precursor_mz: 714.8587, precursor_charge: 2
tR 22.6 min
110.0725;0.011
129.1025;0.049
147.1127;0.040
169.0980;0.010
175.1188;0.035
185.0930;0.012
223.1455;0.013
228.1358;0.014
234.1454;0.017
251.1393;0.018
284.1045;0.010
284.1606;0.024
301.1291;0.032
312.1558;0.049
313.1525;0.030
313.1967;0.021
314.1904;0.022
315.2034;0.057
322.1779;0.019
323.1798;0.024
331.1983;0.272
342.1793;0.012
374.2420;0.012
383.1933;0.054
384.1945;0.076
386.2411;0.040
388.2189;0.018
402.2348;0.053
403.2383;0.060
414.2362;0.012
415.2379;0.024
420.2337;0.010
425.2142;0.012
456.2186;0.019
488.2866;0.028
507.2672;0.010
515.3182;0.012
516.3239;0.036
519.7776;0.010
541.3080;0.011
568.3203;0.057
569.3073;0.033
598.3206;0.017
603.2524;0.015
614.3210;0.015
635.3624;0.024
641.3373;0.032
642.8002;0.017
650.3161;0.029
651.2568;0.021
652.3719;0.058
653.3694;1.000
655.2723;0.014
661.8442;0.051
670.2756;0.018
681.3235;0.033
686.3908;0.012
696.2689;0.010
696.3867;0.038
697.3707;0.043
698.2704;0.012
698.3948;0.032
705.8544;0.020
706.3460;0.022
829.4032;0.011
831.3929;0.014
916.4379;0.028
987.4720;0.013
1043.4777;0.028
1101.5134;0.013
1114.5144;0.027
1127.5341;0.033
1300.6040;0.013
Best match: KGAANASGSSPDAPAK (fairly confident, 90%)
Modifications: none; Formula: C58H97N19O23; Monoisotopic mass: 1427.7005 Da; Error: +1.7 ppm; Cleavages seen: 9 of 15; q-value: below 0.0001; Species: Homo sapiens; Residues the ladder does not order: G2-A4, G8-S10, P11-D12, P14-A15
Annotation: y_3 at 315.2034, y_1-18 at 129.1025, y_1 at 147.1127, y_4 at 386.2411, b_12 at 1043.4777, y_10 at 916.4379, b_13 at 1114.5144, precursor-17^2+ at 706.3460, precursor-18^2+ at 705.8544, b_11-17^2+ at 456.2186, y_6 at 598.3206, b_10 at 831.3929, y_15 at 1300.6040, y_12 at 1101.5134, y_11 at 987.4720, b_5-17 at 425.2142, y_9 at 829.4032, b_2-17 at 169.0980

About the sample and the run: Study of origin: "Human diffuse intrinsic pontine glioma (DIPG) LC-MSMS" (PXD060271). Sampled organism(s): Homo sapiens. Experimental condition: material: cells; extract: anti-Flag immunoprecipitation. Digestion was done with trypsin. Fragmentation: HCD; instrument: Q Exactive HF.